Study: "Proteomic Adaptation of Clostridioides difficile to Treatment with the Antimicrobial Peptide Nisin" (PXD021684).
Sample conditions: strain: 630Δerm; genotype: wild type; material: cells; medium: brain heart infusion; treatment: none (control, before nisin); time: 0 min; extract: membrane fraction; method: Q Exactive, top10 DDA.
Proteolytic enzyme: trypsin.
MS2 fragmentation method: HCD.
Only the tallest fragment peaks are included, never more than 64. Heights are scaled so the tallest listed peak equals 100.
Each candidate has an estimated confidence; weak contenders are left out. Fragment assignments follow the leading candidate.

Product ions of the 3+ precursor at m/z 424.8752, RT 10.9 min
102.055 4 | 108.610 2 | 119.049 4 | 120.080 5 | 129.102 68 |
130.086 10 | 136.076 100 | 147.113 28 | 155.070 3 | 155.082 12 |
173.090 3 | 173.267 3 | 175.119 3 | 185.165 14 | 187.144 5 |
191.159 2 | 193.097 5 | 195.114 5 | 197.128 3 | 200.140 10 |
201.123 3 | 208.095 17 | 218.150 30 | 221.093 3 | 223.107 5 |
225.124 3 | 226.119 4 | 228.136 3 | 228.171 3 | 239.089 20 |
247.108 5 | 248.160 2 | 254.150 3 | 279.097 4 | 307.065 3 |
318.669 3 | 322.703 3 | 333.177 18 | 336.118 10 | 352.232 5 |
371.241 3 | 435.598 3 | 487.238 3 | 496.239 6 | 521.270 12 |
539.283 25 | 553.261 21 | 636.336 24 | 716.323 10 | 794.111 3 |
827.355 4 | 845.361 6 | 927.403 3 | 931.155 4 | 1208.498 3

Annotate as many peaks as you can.
ion	m/z
y1 +K	147.113
y2 +A	218.150
y3 +D	333.177
y4 +Y	496.239
y5 +G	553.261
y6 +Y	716.323
y7 +E	845.361
y8^2 +K	487.238
y1-18	129.102
y1-17	130.086
y2-18	200.140
y2-17	201.123
y7-18	827.355
b5-18	539.283
a1	102.055
a2	173.090
YG-28 internal	193.097
YG internal	221.093
VK internal	228.171
YD internal	279.097
GYD internal	336.118
imm. Y	136.076

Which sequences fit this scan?
EAVKEYGYDAK (confidence 99%)

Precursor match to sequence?
The error is +0.3 ppm, given a calculated m/z of 424.8751.

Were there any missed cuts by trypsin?
missed=1; after K4.